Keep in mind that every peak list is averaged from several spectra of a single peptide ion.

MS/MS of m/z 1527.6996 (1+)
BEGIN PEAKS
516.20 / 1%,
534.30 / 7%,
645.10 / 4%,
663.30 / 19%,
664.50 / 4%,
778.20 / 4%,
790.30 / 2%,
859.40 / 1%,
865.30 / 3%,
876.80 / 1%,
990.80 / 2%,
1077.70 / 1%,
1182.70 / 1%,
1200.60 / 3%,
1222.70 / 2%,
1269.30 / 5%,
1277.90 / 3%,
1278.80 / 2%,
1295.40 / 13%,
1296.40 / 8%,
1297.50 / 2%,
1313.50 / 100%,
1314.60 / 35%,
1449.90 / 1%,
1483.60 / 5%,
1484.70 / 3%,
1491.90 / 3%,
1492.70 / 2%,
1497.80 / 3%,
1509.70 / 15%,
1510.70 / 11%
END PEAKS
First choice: VDLSTFSDEEVMR, firm, 99%
Modified residues: none
Theoretical neutral mass: 1526.6923 Da
Matched intensity: 70%
Cleavages seen: 1 of 12
Protein: DNA-directed RNA polymerase subunit beta (rpoB, P0A8V2)
Residues: 1159-1171
Species: Escherichia coli
Stretches of unproven order: V1-D2, L3-R13
Marked peaks: 1313.50 [y11] | 1295.40 [y11-H2O] | 663.30 [b6 or y5] | 1509.70 [precursor-H2O] | 1296.40 [y11-H2O iso1] | 1314.60 [y11 iso1]

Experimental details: Taxonomy: Escherichia coli. Fragment ions were generated by CID. Fragments were measured at unit resolution, so match them within 0.5 m/z.